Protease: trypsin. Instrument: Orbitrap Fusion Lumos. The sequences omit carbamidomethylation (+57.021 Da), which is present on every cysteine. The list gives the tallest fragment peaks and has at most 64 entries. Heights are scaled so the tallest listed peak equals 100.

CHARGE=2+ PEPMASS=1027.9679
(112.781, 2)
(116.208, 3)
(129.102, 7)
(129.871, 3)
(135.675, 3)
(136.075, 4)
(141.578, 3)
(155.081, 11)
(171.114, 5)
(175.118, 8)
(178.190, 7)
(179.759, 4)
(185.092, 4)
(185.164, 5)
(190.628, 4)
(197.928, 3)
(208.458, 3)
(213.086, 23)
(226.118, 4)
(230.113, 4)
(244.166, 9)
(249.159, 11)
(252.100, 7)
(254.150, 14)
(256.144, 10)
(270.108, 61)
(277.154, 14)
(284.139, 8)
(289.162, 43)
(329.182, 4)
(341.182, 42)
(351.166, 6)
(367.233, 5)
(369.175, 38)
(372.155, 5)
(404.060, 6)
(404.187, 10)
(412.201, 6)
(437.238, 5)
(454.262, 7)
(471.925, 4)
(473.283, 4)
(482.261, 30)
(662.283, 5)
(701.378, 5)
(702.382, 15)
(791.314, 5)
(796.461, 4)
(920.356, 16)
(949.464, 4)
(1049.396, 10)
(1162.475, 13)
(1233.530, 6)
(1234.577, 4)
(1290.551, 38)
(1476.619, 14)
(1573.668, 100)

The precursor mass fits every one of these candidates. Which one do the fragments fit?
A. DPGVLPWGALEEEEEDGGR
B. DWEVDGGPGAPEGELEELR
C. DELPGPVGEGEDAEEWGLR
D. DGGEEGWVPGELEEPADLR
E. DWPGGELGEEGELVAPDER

Answer: A
Compare the matched b and y ions: 16 for A, 1 for B, 2 for C, 1 for D and 1 for E.

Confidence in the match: 99%
Explained peaks: y14 = 1573.668 | b3 = 270.108 | y3 = 289.162 | a4 = 341.182 | b4 = 369.175 | y12 = 1290.551 | b5 = 482.261 | b2 = 213.086 | y8 = 920.356 | internal-PGV = 254.150 | y13 = 1476.619 | y10 = 1162.475 | internal-PG = 155.081 | y9 = 1049.396 | internal-PW-CO = 256.144 | y4 = 404.187 | internal-PW = 284.139 | y1 = 175.118 | a5 = 454.262 | b3-H2O = 252.100 | b4-H2O = 351.166 | y11 = 1233.530 | internal-PGVL = 367.233 | y6 = 662.283 | y7 = 791.314 | a2 = 185.092